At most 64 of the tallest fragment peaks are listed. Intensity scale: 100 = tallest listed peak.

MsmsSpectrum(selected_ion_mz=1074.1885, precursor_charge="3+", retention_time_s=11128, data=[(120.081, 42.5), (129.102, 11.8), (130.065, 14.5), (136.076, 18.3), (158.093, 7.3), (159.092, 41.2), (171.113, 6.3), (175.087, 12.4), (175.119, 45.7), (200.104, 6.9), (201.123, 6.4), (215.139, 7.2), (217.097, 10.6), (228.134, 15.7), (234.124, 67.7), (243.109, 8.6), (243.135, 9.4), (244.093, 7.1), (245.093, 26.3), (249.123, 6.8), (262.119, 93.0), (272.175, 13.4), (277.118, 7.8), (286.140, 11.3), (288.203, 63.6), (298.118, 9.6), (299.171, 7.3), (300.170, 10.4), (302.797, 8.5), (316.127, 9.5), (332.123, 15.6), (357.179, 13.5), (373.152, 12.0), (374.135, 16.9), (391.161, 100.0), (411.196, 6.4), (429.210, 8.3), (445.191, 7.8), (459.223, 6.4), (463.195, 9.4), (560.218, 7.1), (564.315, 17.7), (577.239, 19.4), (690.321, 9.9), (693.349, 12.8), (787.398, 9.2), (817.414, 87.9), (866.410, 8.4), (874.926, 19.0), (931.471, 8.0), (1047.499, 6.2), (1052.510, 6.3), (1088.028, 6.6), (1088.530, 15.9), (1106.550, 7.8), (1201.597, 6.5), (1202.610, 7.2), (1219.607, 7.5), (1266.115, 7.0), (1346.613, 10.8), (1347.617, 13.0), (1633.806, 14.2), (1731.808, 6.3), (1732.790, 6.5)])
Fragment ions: {"y1 +R": 175.12, "y2 +L": 288.20, "y4 +FE": 564.32, "y5 +E": 693.35, "y8 +QRE": 1106.55, "y13": 1633.81, "y13²⁺": 817.41, "y14²⁺ +N(deam)": 874.93, "y15²⁺ +L": 931.47, "y17²⁺ +NQ": 1052.51, "y18²⁺ +A": 1088.03, "y20²⁺ +NL": 1201.60, "y21²⁺ +E": 1266.12, "b2 +NF": 262.12, "b3 +E": 391.16, "b4 +W": 577.24, "b5 +L": 690.32, "y1-NH3": 158.09, "y8-H2O": 1088.53, "y10-H2O": 1346.61, "y10-NH3": 1347.62, "y14-NH3": 1731.81, "y14-NH3²⁺": 866.41, "b2-NH3": 245.09, "b3-H2O": 373.15, "b3-NH3": 374.14, "b4-NH3": 560.22, "a2": 234.12, "internal-GI": 171.11, "internal-LE-CO": 215.14, "internal-NL": 228.13, "internal-NQ": 243.11, "internal-LE": 243.14, "internal-EN": 244.09, "internal-FE-CO": 249.12, "internal-WL-CO": 272.18, "internal-FE": 277.12, "internal-LN(deam)G": 286.14, "internal-EW-H2O": 298.12, "internal-NLA": 299.17, "internal-WL": 300.17, "internal-EW": 316.13, "internal-LEN": 357.18, "internal-EWL": 429.21, "internal-FEW": 463.20, "imm F": 120.08, "imm W": 159.09}
Peptide candidates: {"NFEWLENLANQLN(deam)GIVEEQREEFELR": 0.99}
Mods: deamidation on N13
Molecular formula: C142H214N38O48
Monoisotopic mass: 3219.5473 Da
Precursor error: -1.1 ppm
Matched intensity: 86%
From protein: HN-S family DNA-binding protein (PMIP26, B1VJ65)
Protein positions: 31-56

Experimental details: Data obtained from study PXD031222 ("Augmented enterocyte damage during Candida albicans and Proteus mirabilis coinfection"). Species listed for the study: Candida albicans and Proteus mirabilis HI4320. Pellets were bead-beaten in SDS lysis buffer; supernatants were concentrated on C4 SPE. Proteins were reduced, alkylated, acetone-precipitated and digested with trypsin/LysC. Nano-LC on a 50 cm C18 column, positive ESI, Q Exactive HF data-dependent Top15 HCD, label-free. Conditions of this sample: strain: HI4320; medium: KBM cell culture medium; treatment: none (unconditioned medium); time: 5 h. The protein sample was treated with trypsin for digestion. The data come from Q Exactive HF.